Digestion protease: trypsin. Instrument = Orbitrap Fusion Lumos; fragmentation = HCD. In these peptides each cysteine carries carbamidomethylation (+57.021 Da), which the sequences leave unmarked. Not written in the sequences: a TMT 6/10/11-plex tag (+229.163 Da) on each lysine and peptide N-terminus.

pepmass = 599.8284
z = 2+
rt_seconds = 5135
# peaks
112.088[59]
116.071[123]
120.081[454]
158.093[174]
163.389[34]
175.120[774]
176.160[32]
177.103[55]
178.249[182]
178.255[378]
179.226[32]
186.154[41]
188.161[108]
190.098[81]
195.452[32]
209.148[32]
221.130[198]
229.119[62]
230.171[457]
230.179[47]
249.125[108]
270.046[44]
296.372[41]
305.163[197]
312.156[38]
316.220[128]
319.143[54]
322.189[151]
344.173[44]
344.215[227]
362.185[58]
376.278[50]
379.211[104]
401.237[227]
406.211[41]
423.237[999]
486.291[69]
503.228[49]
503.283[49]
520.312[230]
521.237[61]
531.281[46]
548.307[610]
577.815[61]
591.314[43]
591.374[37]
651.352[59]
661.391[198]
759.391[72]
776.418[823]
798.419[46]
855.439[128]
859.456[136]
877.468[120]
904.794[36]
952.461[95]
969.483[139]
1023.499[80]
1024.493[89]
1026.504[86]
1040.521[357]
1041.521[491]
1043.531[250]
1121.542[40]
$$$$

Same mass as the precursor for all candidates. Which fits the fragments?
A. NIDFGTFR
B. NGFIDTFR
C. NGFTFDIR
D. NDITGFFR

Best fit: B

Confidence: 99%
Peak annotations:
175.120: y1
322.189: y2
423.237: y3
651.352: y5
798.419: y6
855.439: y7
344.215: b1
401.237: b2
548.307: b3
661.391: b4
776.418: b5
877.468: b6
158.093: y1-NH3
305.163: y2-NH3
406.211: y3-NH3
521.237: y4-NH3
531.281: b3-NH3
759.391: b5-NH3
859.456: b6-H2O
316.220: a1
520.312: a3
591.314: precursor-NH3++
221.130: internal-TF-CO
229.119: internal-ID
249.125: internal-TF
112.088: immonium R-NH3
120.081: immonium F
230.171: cleaved tag